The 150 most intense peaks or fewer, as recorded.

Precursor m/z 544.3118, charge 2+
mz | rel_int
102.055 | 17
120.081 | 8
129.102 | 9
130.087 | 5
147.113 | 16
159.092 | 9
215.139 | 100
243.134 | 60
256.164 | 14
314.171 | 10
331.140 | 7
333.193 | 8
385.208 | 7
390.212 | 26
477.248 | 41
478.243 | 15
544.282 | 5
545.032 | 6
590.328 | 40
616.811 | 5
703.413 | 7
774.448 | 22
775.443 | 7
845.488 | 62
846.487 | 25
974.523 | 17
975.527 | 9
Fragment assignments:
- a2, 215.139
- y8, 845.488
- b2, 243.134
- y4, 477.248
- y5, 590.328
- y3, 390.212
- y8 M+1, 846.487
- y7, 774.448
- y9, 974.523
- imm. E, 102.055
- y1, 147.113
- AAI internal, 256.164
- b3, 314.171
- y1-H2O, 129.102
- y9 M+1, 975.527
- imm. W, 159.092
- y2, 333.193
- SGW internal, 331.140
- y6, 703.413
- b4, 385.208
- y1-NH3, 130.087
Putative peptide: LEAAILSGWK 99%
Modified residues: none
Formula: C51H82N12O14
Calculated monoisotopic mass: 1086.6073 Da
Mass error: +1.6 ppm
Matched intensity: 92%
Bonds covered: 9 of 9
From protein: F-box only protein 4 (FBXO4, Q9UKT5)
Residues: 23-32
Species: Homo sapiens

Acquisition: Sampled organism(s): Homo sapiens. Sample conditions: strain: HepG2; material: cells; genotype: FLAG-tagged Fam20C overexpression; extract: anti-FLAG immunoprecipitation, in-gel digest. The protease here was trypsin. Tandem mass spectra were obtained on Q Exactive by means of HCD fragmentation.